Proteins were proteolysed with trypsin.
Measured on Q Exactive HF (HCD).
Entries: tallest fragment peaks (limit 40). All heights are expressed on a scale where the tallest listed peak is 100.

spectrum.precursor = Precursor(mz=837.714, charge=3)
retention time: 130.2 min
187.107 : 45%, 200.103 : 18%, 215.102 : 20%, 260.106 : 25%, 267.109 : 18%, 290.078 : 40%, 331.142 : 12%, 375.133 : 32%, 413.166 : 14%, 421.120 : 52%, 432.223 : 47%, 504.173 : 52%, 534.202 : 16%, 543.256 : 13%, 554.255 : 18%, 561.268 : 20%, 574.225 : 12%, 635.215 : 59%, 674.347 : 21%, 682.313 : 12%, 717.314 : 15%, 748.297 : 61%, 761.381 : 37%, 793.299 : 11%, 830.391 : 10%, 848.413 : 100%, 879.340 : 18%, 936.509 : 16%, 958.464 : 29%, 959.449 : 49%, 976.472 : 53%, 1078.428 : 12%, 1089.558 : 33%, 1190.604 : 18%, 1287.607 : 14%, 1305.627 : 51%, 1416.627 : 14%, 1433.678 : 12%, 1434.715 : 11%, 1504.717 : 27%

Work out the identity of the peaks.
187.107 -> a2; 200.103 -> internal QA; 215.102 -> b2; 260.106 -> internal VC[Carbamidomethyl]; 267.109 -> internal EH; 290.078 -> internal C[Carbamidomethyl]E; 331.142 -> internal MQA; 375.133 -> b3; 421.120 -> internal C[Carbamidomethyl]EM; 432.223 -> y3; 504.173 -> b4; 534.202 -> internal C[Carbamidomethyl]EMI; 543.256 -> y4-H2O; 561.268 -> y4; 635.215 -> b5; 674.347 -> y5; 748.297 -> b6; 761.381 -> y6; 848.413 -> y7; 879.340 -> b7; 958.464 -> y8-H2O; 959.449 -> y8-NH3; 976.472 -> y8; 1078.428 -> b9; 1089.558 -> y9; 1190.604 -> y10; 1287.607 -> y11-H2O; 1305.627 -> y11; 1433.678 -> y12; 1504.717 -> y13

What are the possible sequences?
DVC[Carbamidomethyl]EMIMQAQDTLQSSLEHYL
ID confidence: very strong
Close rivals: none in contention